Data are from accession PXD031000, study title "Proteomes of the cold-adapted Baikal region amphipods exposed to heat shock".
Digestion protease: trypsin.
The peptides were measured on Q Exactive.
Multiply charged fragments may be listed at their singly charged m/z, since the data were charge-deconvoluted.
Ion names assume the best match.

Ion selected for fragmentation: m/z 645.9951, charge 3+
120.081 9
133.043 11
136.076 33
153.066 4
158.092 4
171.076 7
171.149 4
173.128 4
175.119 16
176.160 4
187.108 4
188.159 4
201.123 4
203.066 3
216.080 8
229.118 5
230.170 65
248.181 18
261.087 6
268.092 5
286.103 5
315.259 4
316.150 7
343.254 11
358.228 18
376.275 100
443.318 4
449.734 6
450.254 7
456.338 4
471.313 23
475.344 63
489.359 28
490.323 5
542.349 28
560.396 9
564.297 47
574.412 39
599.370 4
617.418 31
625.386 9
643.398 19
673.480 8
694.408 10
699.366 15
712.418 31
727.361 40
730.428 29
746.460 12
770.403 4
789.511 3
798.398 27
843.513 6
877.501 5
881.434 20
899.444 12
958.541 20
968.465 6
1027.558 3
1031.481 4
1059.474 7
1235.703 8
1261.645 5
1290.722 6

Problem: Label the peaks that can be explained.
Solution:
  376.275 y1
  489.359 y2
  560.396 y3
  617.418 y4
  746.460 y5
  877.501 y6
  450.254 b2
  564.297 b3
  727.361 b4
  798.398 b5
  899.444 b6
  1059.474 b7
  881.434 b6-H2O
  699.366 a4
  770.403 a5
  1031.481 a7
  133.043 Imm-C(cam)
  136.076 Imm-Y
  230.170 tag ion

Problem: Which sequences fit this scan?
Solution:
* [TMT6plex]-GYNYATC[Carbamidomethyl]MEGALK[TMT6plex] (0.99)

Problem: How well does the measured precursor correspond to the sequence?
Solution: The calculated value is m/z 645.9951, and the resulting error is -0.1 ppm.

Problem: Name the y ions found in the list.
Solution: y1, y2, y3, y4, y5 and y6.